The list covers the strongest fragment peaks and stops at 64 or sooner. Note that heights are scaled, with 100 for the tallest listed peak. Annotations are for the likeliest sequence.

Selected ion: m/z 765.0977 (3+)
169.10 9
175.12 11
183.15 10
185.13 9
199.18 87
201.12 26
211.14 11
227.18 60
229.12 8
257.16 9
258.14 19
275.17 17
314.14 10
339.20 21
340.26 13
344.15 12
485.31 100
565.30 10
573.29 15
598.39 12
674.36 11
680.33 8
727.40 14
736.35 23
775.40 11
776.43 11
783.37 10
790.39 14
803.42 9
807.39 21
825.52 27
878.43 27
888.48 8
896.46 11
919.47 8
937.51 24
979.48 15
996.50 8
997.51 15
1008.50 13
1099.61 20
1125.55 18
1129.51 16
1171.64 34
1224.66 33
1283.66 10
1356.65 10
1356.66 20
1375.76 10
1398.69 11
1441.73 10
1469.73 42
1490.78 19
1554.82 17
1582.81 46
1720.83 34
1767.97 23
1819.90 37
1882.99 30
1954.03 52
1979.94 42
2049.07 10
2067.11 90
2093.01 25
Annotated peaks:
- 183.15: internal LP-CO
- 185.13: internal LA
- 199.18: a2
- 211.14: internal LP
- 227.18: b2
- 257.16: y2-H2O
- 258.14: y2-NH3
- 275.17: y2
- 339.20: internal PLQ
- 340.26: b3
- 485.31: y4
- 598.39: y5
- 727.40: y21+++
- 825.52: y8
- 1554.82: a16
- 1582.81: b16
- 1767.97: y17
- 1882.99: y18
- 1954.03: y19
- 2067.11: y20
Top hit: LILADTDADREAALGGLLPLQK (0.90)
Monoisotopic mass: 2292.2689 Da; Precursor mass error: +1.0 ppm; Share of listed intensity explained: 47%; Cleavages seen: 10 of 21; Source protein: Pyruvate, phosphate dikinase (ppdK, A0ABY3Z840); Protein positions: 605-626; Precursor neutral mass: 2292.271 Da

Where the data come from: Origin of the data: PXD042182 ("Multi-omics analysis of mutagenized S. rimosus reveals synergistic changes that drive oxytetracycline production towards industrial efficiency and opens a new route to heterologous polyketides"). The sample was obtained from Streptomyces rimosus subsp. rimosus. Experimental condition: material: cells. The digestion used trypsin. Spectra were acquired on Q Exactive HF. Fragments with a clear isotope pattern were recalculated as singly charged ions.